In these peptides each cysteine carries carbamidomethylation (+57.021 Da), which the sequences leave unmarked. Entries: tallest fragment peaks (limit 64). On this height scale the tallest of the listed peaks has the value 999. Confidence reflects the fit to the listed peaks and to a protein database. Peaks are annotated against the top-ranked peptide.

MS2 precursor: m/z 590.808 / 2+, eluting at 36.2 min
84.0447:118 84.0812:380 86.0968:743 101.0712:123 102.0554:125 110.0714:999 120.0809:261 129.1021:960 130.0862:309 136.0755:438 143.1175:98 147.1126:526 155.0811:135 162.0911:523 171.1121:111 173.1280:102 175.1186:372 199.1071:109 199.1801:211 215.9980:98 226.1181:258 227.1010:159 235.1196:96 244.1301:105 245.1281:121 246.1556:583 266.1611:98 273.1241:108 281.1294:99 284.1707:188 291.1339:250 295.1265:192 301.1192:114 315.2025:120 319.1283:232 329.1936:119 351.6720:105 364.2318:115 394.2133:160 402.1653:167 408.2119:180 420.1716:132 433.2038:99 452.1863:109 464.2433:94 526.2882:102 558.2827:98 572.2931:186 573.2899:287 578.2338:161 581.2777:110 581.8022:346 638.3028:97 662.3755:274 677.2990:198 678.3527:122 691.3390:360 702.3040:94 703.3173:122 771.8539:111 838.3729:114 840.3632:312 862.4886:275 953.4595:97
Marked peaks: 84.0447 imm. E-H2O | 84.0812 imm. K-NH3 | 86.0968 imm. L/I | 101.0712 imm. Q | 102.0554 imm. E | 110.0714 imm. H | 120.0809 imm. F | 129.1021 y1-H2O | 130.0862 y1-NH3 | 147.1126 y1 | 162.0911 a1 | 266.1611 y2-H2O | 284.1707 y2 | 291.1339 a2 | 301.1192 b2-H2O | 319.1283 b2 | 402.1653 b3-H2O | 420.1716 b3 | 581.8022 precursor-H2O²⁺ | 662.3755 y5 | 862.4886 y7
Candidate sequences:
1. (+42.01)-FETVHQIHK [likely]

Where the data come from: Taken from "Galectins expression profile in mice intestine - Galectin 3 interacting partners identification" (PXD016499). Derived from Mus musculus. Recorded for this sample: strain: C57BL/6; material: jejunum enterocytes. The peptides result from digestion with trypsin. Fragmentation used: HCD.